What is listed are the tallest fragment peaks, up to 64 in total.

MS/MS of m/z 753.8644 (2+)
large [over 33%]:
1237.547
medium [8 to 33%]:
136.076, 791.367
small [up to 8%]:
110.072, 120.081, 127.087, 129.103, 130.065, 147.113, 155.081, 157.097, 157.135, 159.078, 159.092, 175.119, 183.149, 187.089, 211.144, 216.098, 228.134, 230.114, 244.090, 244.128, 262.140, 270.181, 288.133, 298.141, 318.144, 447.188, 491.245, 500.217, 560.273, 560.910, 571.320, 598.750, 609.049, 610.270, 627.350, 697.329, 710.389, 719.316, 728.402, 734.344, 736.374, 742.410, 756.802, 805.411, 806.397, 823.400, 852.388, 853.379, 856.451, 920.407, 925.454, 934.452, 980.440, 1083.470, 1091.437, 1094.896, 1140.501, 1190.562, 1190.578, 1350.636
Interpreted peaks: {"y1 +K": 147.11, "y2 +D": 262.14, "y4 +TQ": 491.25, "y6 +GW": 734.34, "y7 +G": 791.37, "y8 +E": 920.41, "y9 +Y": 1083.47, "y10 +G": 1140.50, "y11 +P": 1237.55, "y12 +L": 1350.64, "b2 +GV": 157.10, "b3 +L": 270.18, "y2-H2O": 244.13, "y11-H2O^2": 610.27, "a2": 129.10, "PG-CO internal": 127.09, "PG internal": 155.08, "LP-CO internal": 183.15, "LP internal": 211.14, "TQ internal": 230.11, "WT internal": 288.13, "PGY internal": 318.14, "PGYE internal": 447.19, "imm Y": 136.08, "imm W": 159.09}
Possible sequences:
1) GVLPGYEGGWTQDK (prob. 99%)
Modifications: none | Monoisotopic mass: 1505.7151 Da | Precursor error: -0.5 ppm | Cleavages seen: 10 of 13 | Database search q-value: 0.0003 | Protein: Cbb3-type cytochrome c oxidase subunit (ccoP2, Q9I3G2) | Location: 84-97

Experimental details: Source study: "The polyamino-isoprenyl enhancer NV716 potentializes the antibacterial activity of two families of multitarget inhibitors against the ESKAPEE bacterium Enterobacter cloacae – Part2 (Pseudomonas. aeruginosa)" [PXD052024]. The sample is from Pseudomonas aeruginosa BWHPSA046. Experimental condition: strain: PAO1; material: total cell lysate; extract: streptavidin enrichment of desthiobiotin-clicked proteins. Proteolysis: trypsin. Acquisition was done on Q Exactive Plus. Charge deconvolution was applied to those fragments whose charge was readable.